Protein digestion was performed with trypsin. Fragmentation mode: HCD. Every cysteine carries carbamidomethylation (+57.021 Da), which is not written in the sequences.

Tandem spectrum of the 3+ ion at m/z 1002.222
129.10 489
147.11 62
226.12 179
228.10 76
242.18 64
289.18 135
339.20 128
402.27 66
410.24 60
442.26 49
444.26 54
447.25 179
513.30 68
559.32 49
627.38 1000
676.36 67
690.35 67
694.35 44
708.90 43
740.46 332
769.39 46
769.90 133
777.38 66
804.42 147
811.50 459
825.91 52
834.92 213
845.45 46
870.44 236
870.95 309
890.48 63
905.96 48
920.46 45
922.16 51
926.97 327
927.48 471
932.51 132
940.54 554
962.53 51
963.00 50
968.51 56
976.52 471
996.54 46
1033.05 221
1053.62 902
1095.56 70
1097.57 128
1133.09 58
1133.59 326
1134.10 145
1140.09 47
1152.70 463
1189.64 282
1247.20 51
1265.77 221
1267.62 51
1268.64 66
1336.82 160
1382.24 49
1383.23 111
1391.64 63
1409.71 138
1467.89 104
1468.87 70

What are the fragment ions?
627.38 → y6+
1053.62 → y10+
940.54 → y9+
129.10 → y1-H2O+
927.48 → b17++ iso1
976.52 → b18++
1152.70 → y11+
811.50 → y8+
740.46 → y7+
926.97 → b17++
870.95 → b16++ iso1
1189.64 → b22++
870.44 → b16++
1033.05 → b19++
1265.77 → y12+
834.92 → b15++
226.12 → int(PQ)
1336.82 → y13+
804.42 → b7+
1409.71 → b13+
289.18 → y3+
932.51 → b8+
339.20 → int(LPQ)
1097.57 → b20++
1095.56 → b9+
513.30 → b5+
676.36 → b6+
402.27 → y4+
242.18 → b2+
147.11 → y1+
410.24 → int(ALPQ)
1133.09 → b21++
444.26 → int(KMAL)
825.91 → b15-H2O++
1267.62 → b11+
1382.24 → y26++
442.26 → b4+
769.39 → b14++
996.54 → p-NH3+++

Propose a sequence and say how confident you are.
LKAEAYQKYGDAAKMALVLEALPQIAAK
Chance of being right: 0.99

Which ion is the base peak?
The m/z 627.38 peak is y6+, meaning the last 6 residues (PQIAAK), charge 1+.